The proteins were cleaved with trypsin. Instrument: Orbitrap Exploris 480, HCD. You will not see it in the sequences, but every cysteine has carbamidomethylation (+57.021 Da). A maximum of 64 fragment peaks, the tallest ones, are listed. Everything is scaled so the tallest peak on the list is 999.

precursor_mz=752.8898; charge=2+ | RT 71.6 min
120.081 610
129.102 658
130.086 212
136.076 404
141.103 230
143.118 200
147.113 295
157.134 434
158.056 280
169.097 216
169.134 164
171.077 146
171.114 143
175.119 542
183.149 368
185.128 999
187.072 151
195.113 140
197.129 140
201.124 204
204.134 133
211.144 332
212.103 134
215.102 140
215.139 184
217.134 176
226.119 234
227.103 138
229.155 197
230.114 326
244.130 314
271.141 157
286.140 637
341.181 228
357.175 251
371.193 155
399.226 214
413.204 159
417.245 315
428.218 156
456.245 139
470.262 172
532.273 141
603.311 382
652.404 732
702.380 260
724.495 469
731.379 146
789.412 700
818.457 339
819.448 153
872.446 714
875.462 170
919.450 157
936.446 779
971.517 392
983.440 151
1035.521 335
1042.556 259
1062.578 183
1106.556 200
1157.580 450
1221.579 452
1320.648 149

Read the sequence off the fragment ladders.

Given a precursor m/z of 752.8898 and a charge of 2+, the neutral mass equals 1503.765 Da.

y ladder, starting at 19.018 for water plus a proton, read from the C-terminus:
y1 175.119: +156.101 = R
y3 417.245: +242.126 = a gap (could be E + L/I, or K + N, in either order)
y4 532.273: +115.028 = D
y5 603.311: +71.038 = A
y6 702.380: +99.069 = V
y7 789.412: +87.032 = S
y8 936.446: +147.034 = M(+15.99)
y9 1035.521: +99.075 = V
y10 1106.556: +71.035 = A
y11 1221.579: +115.023 = D
y12 1320.648: +99.069 = V
From the last y ion to the whole peptide (MH+): 184.12 = a gap (could be A + L/I, in either order)

b ladder as read from the N-terminus, with a proton (1.007) as the base:
b2 185.128: +184.121 = a gap (could be A + L/I, in either order)
b4 399.226: +214.098 = a gap (could be D + V, in either order)
b5 470.262: +71.036 = A

The steps fix [gap 184.121]VDAVM[+15.9949]SVAD[gap 242.126]R, where a mass stands for residues that they leave open.

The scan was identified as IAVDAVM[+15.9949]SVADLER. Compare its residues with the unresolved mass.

184.121 Da is IA, whose residues add up to 184.121.
242.126 Da is LE, whose residues add up to 242.127.
Peptide mass: 1503.760 Da (calculated).

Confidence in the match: 99%
Assigned peaks:
m/z 185.128: b2
m/z 936.446: y8
m/z 872.446: y8-CH4SO
m/z 789.412: y7
m/z 286.140: int(AVD)
m/z 175.119: y1
m/z 1221.579: y11
m/z 1157.580: y11-CH4SO
m/z 157.134: a2
m/z 971.517: y9-CH4SO
m/z 603.311: y5
m/z 1035.521: y9
m/z 417.245: y3
m/z 702.380: y6
m/z 1042.556: y10-CH4SO
m/z 357.175: int(AVDA)
m/z 399.226: b4
m/z 1106.556: y10
m/z 470.262: b5
m/z 1320.648: y12
m/z 532.273: y4